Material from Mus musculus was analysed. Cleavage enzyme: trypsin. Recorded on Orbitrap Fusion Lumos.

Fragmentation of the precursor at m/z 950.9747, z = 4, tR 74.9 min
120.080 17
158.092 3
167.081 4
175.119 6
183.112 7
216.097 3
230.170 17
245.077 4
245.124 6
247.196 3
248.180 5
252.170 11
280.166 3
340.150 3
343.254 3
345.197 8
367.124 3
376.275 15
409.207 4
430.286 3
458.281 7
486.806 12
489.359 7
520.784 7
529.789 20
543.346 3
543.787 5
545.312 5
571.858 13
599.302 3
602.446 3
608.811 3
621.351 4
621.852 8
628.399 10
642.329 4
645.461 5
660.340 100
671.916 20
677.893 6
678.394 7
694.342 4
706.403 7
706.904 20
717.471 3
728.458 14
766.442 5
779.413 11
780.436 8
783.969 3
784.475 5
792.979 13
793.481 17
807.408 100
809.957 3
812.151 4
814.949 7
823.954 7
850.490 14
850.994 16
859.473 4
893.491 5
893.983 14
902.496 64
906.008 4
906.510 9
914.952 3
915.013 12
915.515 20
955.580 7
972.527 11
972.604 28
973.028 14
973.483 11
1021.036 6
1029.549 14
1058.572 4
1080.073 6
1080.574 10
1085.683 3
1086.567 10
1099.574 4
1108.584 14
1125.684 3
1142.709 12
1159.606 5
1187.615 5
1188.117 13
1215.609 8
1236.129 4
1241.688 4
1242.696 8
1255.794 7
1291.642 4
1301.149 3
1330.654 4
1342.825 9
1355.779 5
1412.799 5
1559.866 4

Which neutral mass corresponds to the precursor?
Taking the proton mass 1.00728 off the m/z and then multiplying by 4 gives 3799.870 Da.

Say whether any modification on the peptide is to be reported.
Affirmative: a TMT 6/10/11-plex tag on the N-terminus, phosphorylation on S7 and a TMT 6/10/11-plex tag on K29.

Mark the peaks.
  175.119 y1 +R
  645.461 y3 +LK(tmt)
  972.604 y6 +PTE
  486.806 y6^2
  1085.683 y7 +L
  543.346 y7^2
  1142.709 y8 +G
  571.858 y8^2
  1255.794 y9 +L
  628.399 y9^2
  1342.825 y10 +S
  671.916 y10^2
  728.458 y11^2 +L
  792.979 y12^2 +E
  850.490 y13^2 +D
  915.013 y14^2 +E
  972.527 y15^2 +D
  1029.549 y16^2 +N
  1080.073 y17^2 +T
  1108.584 y18^2 +G
  1187.615 y20^2 +GT
  345.197 b1 +(tmt)-D
  458.281 b2 +L
  545.312 b3 +S
  660.340 b4 +D
  807.408 b5 +F
  158.092 y1-NH3
  955.580 y6-NH3
  1125.684 y8-NH3
  783.969 y12-H2O^2
  906.008 y14-H2O^2
  1021.036 y16-NH3^2
  1099.574 y18-H2O^2
  1236.129 y21-NH3^2
  642.329 b4-H2O
  973.483 b7-H3PO4
  1086.567 b8-H3PO4
  1215.609 b9-H3PO4
  430.286 a2
  779.413 a5
  216.097 int(TN)
  245.077 int(DE)
  120.080 imm(F)
  230.170 intact tag
  784.475 y12-H2O^2 iso1
  793.481 y12^2 iso1
  850.994 y13^2 iso1
  906.510 y14-H2O^2 iso1
  915.515 y14^2 iso1
  973.028 y15^2 iso1
  1080.574 y17^2 iso1
  1188.117 y20^2 iso1

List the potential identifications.
1. (tmt)-DLSDFPS(ph)LENGTGTNDEDELSLGLPTELK(tmt)R	strong, 90%

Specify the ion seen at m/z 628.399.
m/z 628.399, ion y9^2, the last 9 residues (LGLPTELKR), charge 2+.